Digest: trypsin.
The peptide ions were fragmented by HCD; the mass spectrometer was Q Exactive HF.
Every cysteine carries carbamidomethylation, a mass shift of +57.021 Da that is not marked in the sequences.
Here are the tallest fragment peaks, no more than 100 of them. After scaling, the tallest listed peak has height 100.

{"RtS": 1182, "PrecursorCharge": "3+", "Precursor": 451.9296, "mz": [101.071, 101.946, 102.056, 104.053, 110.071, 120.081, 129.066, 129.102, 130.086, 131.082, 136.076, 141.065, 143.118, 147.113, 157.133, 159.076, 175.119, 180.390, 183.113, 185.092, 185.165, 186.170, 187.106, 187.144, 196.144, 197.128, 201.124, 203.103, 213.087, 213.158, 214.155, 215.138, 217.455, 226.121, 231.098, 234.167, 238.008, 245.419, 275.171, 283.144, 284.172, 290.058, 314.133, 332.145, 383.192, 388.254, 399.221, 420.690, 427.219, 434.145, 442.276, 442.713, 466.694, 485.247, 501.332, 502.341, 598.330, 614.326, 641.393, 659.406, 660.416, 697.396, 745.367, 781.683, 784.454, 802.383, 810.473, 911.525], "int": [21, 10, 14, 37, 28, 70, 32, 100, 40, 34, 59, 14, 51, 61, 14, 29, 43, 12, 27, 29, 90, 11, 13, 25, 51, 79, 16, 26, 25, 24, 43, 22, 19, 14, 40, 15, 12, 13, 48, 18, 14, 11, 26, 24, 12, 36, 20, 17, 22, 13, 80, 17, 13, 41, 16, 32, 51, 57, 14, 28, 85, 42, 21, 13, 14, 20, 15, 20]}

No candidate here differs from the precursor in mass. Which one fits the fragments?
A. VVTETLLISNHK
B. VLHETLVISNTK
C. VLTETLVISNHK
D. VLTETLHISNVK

Answer C: VLTETLVISNHK.

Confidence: very high, 99%
Annotated peaks:
| m/z | ion |
|---|---|
| 102.06 | immonium E |
| 110.07 | immonium H |
| 129.10 | y1-18 |
| 130.09 | y1-17 |
| 147.11 | y1 |
| 185.17 | a2 |
| 186.17 | a2 13C |
| 213.16 | b2 |
| 284.17 | y2 |
| 314.13 | TET-18 internal |
| 332.15 | TET internal |
| 485.25 | y4 |
| 598.33 | y5 |
| 697.40 | y6 |
| 810.47 | y7 |
| 911.53 | y8 |